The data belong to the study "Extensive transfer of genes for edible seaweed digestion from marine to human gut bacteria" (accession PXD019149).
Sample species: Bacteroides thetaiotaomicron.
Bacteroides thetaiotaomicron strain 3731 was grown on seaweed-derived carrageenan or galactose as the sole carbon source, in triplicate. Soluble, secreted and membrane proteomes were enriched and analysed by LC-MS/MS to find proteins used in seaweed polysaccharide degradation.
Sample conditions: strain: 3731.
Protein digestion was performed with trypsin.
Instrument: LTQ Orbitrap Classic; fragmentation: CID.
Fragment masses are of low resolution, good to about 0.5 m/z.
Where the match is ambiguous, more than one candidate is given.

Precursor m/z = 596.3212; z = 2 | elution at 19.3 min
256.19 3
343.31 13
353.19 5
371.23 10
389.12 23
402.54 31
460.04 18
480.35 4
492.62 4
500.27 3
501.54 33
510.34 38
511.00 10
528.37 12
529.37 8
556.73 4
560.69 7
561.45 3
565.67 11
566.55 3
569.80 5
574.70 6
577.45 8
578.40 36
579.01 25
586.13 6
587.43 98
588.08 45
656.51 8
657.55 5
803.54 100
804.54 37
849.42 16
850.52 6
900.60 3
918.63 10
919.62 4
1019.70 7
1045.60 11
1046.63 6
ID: ATTN(deam)FKGQPVK
How sure: 98%
Mods: deamidation on N4
Chemical formula: C53H86N14O17
Calculated monoisotopic mass: 1190.6295 Da
Share of listed intensity explained: 71%
Cleavages seen: 7 of 10
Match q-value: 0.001
Protein: Thiol peroxidase (tpx, A0A0P0FKD8)
Taxon: Bacteroides thetaiotaomicron
Observed mass: 1190.628 Da
Fragment matches: y3 +PVK at 343.31, y5 +GQ at 528.37, y6 +K at 656.51, y7 +F at 803.54, y7²⁺ at 402.54, y8 +N(deam) at 918.63, y8²⁺ at 460.04, y9 +T at 1019.70, y9²⁺ at 510.34, b4 at 389.12, b8 at 849.42, b10 +PV at 1045.60, y8-H2O at 900.60, y9-H2O²⁺ at 501.54, b3-H2O at 256.19, b4-H2O at 371.23, p-H2O²⁺ at 587.43, y7 13C at 804.54, b8 13C at 850.52, y8 13C at 919.62, b10 13C at 1046.63